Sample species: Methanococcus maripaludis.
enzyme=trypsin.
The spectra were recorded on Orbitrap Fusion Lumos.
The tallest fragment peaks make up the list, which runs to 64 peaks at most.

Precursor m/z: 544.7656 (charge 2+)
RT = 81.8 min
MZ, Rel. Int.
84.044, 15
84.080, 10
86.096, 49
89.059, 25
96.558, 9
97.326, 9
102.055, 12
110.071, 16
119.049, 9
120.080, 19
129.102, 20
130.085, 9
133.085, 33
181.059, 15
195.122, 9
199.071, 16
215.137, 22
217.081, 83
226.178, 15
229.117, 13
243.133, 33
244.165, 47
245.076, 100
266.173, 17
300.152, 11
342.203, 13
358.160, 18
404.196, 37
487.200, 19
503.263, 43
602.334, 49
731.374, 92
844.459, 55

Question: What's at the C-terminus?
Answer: It is lysine (K).

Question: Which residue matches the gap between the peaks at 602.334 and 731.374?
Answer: The match is glutamate (E): gap 129.040, residue mass 129.043.

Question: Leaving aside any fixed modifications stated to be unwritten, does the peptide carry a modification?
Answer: Yes. To report: carbamidomethylation on C7.

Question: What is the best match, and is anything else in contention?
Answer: DELEVVC(cam)PK, probability 0.99

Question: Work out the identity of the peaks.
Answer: 84.044 E-H2O immonium, 84.080 K-NH3 immonium, 86.096 L/I immonium, 102.055 E immonium, 129.102 y1-H2O+, 130.085 y1-NH3+, 215.137 EL-CO internal, 217.081 a2+, 229.117 EV internal, 243.133 EL internal, 244.165 y2+, 245.076 b2+, 342.203 LEV internal, 358.160 b3+, 404.196 y3+, 487.200 b4+, 503.263 y4+, 602.334 y5+, 731.374 y6+, 844.459 y7+

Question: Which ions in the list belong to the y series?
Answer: y2, y3, y4, y5, y6 and y7.

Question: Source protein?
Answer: Hydrogenase maturation factor HypA (hypA, Q6M0H0), residues 91 to 99.